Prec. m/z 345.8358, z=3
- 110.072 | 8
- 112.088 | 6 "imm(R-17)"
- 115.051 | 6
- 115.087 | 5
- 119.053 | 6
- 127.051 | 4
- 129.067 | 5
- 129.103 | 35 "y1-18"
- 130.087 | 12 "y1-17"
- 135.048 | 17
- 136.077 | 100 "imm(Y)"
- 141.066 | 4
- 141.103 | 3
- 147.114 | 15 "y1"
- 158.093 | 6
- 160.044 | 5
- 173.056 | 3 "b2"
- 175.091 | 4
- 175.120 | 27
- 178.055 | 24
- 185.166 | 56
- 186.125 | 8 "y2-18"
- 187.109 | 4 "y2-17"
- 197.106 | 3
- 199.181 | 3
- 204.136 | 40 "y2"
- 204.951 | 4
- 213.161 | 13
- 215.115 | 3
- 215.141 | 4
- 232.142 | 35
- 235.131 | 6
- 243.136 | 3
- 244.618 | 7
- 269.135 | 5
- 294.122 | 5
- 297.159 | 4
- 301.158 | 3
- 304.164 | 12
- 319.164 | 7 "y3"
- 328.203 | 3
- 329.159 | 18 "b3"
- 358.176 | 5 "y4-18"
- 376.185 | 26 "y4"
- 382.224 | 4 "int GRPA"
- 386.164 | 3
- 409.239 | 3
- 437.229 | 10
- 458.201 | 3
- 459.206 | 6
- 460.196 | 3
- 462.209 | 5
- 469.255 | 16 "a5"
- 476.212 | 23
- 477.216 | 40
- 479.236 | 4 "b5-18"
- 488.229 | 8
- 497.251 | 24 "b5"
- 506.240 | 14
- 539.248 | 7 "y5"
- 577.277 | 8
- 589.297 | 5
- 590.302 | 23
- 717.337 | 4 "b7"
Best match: DGRPAYGDGK (secure)
Elemental formula: C43H66N14O16
Calculated mass: 1034.4781 Da
Backbone bonds with an ion: 7 of 9
Observed mass: 1034.486 Da
Stretches of unproven order: D1-G2, P4-A5

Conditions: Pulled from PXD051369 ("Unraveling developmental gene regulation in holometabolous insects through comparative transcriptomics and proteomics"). The biological material was derived from Bombyx mori. Recorded for this sample: material: whole animal; time: egg, freshly laid (white); stage: egg. Digestion protease: trypsin. Peptides were fragmented with HCD and the spectra were recorded on Orbitrap Exploris 480.